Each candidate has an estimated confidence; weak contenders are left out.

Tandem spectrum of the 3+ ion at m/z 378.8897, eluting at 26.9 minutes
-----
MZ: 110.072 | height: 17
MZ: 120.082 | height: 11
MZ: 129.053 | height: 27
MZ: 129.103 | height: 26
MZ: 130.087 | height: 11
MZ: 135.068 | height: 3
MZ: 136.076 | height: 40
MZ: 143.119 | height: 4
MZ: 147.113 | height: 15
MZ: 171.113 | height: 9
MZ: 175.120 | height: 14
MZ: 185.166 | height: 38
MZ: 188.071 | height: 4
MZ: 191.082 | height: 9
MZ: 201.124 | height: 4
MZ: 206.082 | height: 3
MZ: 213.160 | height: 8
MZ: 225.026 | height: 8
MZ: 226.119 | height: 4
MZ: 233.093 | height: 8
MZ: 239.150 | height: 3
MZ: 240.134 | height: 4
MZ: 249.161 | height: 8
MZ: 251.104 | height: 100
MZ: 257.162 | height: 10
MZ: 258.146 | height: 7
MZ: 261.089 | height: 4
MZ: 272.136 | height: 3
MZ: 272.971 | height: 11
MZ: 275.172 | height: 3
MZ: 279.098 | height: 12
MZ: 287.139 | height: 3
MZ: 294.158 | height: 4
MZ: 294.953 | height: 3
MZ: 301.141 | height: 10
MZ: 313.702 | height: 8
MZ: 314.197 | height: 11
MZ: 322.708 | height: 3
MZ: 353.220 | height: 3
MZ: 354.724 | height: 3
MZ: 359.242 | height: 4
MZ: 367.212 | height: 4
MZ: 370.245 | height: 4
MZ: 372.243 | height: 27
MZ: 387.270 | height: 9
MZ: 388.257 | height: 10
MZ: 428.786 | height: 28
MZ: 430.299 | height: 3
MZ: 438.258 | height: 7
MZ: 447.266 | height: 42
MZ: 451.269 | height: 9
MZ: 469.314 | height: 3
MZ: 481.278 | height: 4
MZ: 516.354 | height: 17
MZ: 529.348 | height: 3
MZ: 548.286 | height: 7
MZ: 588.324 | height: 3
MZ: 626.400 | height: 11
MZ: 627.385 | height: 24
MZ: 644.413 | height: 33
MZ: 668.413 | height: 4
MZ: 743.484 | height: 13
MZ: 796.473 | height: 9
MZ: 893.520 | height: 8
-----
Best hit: DYLVQKLQK
Match probability: 99%
Error: +2.5 ppm
Intensity explained: 59%
Bonds covered: 7 of 8
Protein: Vacuolar protein sorting-associated protein 11 homolog (VPS11, Q9H270)
Species: Homo sapiens
Neutral mass: 1133.647 Da
Residues the ladder does not order: D1-Y2
Peaks accounted for:
  129.103 y1-H2O+
  130.087 y1-NH3+
  136.076 immonium Y
  147.113 y1+
  185.166 internal LV-CO
  213.160 internal LV
  251.104 a2+
  257.162 y2-H2O+
  258.146 y2-NH3+
  261.089 b2-H2O+
  275.172 y2+
  279.098 b2+
  314.197 y5-NH3++
  322.708 y5++
  370.245 y3-H2O+
  372.243 y6++
  388.257 y3+
  428.786 y7++
  469.314 internal LVQK
  516.354 y4+
  627.385 y5-NH3+
  644.413 y5+
  743.484 y6+

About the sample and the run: Species sampled: Homo sapiens. Peptides were produced with trypsin as the protease. Tandem mass spectra were obtained by HCD.